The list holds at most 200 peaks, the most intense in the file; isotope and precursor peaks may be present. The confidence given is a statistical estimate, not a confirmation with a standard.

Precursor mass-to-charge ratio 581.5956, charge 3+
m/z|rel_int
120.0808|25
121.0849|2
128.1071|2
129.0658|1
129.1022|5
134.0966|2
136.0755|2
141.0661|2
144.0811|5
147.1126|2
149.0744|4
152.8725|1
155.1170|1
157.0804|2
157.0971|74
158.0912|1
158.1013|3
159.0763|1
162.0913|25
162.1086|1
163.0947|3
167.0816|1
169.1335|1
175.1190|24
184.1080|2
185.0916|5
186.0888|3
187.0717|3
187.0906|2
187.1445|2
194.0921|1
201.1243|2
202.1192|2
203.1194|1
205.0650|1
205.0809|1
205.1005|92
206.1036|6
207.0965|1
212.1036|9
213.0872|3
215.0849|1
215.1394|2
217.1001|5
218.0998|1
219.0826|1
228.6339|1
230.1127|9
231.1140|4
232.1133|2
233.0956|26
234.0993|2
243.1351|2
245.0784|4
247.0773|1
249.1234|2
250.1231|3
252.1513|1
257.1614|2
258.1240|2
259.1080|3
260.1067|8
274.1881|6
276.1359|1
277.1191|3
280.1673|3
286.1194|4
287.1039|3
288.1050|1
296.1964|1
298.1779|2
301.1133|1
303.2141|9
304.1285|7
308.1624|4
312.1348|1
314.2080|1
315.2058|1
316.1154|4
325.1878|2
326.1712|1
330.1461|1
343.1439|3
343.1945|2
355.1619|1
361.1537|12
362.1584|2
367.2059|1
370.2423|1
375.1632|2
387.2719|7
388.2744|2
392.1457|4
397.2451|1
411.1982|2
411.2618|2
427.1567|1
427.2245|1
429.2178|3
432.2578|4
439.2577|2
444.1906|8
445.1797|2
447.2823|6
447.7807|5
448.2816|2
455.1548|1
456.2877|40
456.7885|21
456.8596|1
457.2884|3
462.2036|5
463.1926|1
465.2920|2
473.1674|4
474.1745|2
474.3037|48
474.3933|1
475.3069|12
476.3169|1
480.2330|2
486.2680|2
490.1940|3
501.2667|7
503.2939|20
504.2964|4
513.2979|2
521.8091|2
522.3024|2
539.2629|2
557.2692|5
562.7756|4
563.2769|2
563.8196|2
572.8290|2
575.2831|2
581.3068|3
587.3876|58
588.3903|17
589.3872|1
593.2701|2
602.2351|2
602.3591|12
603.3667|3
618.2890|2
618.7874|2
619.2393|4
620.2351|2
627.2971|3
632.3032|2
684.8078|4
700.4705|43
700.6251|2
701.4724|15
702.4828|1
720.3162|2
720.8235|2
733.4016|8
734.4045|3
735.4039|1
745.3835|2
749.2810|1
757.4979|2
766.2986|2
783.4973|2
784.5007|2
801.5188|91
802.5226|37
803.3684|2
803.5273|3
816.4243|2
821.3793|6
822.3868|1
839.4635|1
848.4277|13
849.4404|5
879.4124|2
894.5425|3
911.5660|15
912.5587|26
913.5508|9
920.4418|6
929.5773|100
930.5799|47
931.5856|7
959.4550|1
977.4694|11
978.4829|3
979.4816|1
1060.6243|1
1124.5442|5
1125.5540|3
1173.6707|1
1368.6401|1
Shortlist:
* (ac)-FNADEFEDMVAEKR (leaning)
Neutral mass: 1741.765 Da
Interpreted peaks: 120.0808 (immonium F) | 162.0913 (a1) | 175.1190 (y1) | 503.2939 (y4) | 848.4277 (y7) | 602.3591 (y5) | 977.4694 (y8) | 303.2141 (y2) | 733.4016 (y6) | 304.1285 (b2) | 1124.5442 (y9) | 562.7756 (y9^2+) | 286.1194 (b2-H2O) | 619.2393 (b5) | 504.2964 (y4 13C) | 432.2578 (y3) | 684.8078 (y11^2+) | 473.1674 (b4-NH3) | 603.3667 (y5 13C) | 734.4045 (y6 13C) | 490.1940 (b4) | 163.0947 (a1 13C) | 287.1039 (b2-NH3) | 1125.5540 (y9 13C) | 627.2971 (y10^2+) | 618.2890 (y10-H2O^2+) | 720.8235 (y12^2+ 13C) | 618.7874 (y10-H2O^2+ 13C) | 121.0849 (immonium F 13C) | 720.3162 (y12^2+) | 474.1745 (b4-NH3 13C) | 486.2680 (y4-NH3) | 375.1632 (b3) | 766.2986 (b6) | 480.2330 (y8-H2O^2+) | 563.2769 (y9^2+ 13C) | 735.4039 (y6 13C2) | 276.1359 (a2) | 959.4550 (y8-H2O) | 288.1050 (b2-NH3 13C) | 749.2810 (b6-NH3) | 252.1513 (y4^2+) | 367.2059 (y6^2+) | 158.0912 (y1-NH3)

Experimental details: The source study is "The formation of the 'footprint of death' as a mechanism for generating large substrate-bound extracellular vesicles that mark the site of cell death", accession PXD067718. This one is from Homo sapiens. The study describes a substrate-bound membranous 'footprint of death' (FOOD) left by retracting apoptotic cells, which vesicularises into large extracellular vesicles. Label-free proteomics compared proteins in FOOD enriched in situ from A431 cells after apoptosis induction with proteins in apoptotic cells. Each sample was separated by gel electrophoresis into 10 bands analysed separately. Conditions of this sample: strain: A431; treatment: BH3-mimetic cocktail (ABT-737 plus S63845); dose: 2.5 µM ABT-737, 0.5 µM S63845. Protease used: trypsin. The fragmentation method was HCD, and the measurements were made on Orbitrap Eclipse.